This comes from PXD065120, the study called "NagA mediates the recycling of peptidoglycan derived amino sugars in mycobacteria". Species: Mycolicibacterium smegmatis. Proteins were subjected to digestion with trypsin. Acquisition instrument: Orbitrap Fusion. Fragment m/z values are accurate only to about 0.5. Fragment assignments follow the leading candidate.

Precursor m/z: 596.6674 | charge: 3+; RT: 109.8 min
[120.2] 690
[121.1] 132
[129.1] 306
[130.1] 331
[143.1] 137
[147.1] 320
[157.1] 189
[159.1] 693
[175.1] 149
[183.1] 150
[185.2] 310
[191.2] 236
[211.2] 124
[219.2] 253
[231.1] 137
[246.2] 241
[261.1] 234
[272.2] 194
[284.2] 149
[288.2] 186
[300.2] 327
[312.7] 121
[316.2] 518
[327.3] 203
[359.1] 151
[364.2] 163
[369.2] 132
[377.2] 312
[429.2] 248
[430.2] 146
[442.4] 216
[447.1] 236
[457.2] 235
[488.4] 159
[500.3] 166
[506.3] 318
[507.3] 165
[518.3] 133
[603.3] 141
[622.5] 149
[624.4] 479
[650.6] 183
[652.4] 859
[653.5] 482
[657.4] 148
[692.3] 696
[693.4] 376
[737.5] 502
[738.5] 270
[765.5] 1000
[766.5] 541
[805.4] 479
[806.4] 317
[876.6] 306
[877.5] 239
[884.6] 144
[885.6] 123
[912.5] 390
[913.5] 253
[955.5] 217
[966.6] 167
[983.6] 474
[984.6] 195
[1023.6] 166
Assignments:
b7: 765.5
b6: 652.4
y5: 692.3
imm. W: 159.1
imm. F: 120.2
b7 isotope: 766.5
b6 isotope: 653.5
y6: 805.4
b9: 983.6
b8: 912.5
y5 isotope: 693.4
y1: 147.1
y4: 506.3
y6 isotope: 806.4
y3: 377.2
y1-H2O: 129.1
y7: 876.6
b8 isotope: 913.5
y2: 246.2
b9 isotope: 984.6
y8: 1023.6
Hits:
1. DGLRPLIFALWEMVK | 99%
Mods: none | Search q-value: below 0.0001 | Protein's organism: Mycolicibacterium smegmatis | Neutral mass: 1786.980 Da